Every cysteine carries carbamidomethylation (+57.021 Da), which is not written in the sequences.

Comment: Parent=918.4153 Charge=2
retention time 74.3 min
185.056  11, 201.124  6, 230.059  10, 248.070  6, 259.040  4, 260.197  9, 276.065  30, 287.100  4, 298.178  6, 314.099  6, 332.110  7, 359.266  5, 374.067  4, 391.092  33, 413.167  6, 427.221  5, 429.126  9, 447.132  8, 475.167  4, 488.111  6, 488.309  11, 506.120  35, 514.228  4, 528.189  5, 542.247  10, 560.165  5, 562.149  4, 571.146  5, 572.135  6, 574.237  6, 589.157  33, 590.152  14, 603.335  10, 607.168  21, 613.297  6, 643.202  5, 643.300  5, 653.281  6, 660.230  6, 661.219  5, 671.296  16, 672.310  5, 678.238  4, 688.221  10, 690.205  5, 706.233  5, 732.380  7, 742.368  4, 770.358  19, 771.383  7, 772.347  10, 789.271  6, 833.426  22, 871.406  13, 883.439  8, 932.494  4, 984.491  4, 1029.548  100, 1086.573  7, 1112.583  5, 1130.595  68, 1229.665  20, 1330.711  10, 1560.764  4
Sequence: CDDDTVTPVTEDEVLK
Confidence: very strong
PTMs: only the fixed ones | Molecular formula: C75H122N18O33S | Monoisotopic mass: 1834.8142 Da | Mass error: +1.0 ppm | Bonds covered: 13 of 15 | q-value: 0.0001 | Measured neutral mass: 1834.816 Da
Identified fragments:
201.12,internal TV
248.07,a2
260.20,y2
276.07,b2
298.18,internal VTP
314.10,internal DDT-H2O
332.11,internal DDT
359.27,y3
391.09,b3
427.22,internal PVTE
475.17,internal TEDE
488.11,b4-H2O
488.31,y4
506.12,b4
542.25,internal PVTED
589.16,b5-H2O
603.34,y5
607.17,b5
678.24,a6
688.22,b6-H2O
706.23,b6
732.38,y6
789.27,b7-H2O
833.43,y7
932.49,y8
1029.55,y9
1112.58,y10-H2O
1130.60,y10
1229.67,y11
1330.71,y12
1560.76,y14

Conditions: Sample: Bombyx mori. Sample details: material: whole animal; time: egg, freshly laid (white); stage: egg. Cleaved with trypsin. Fragmentation was carried out by HCD, with Orbitrap Exploris 480 as the instrument.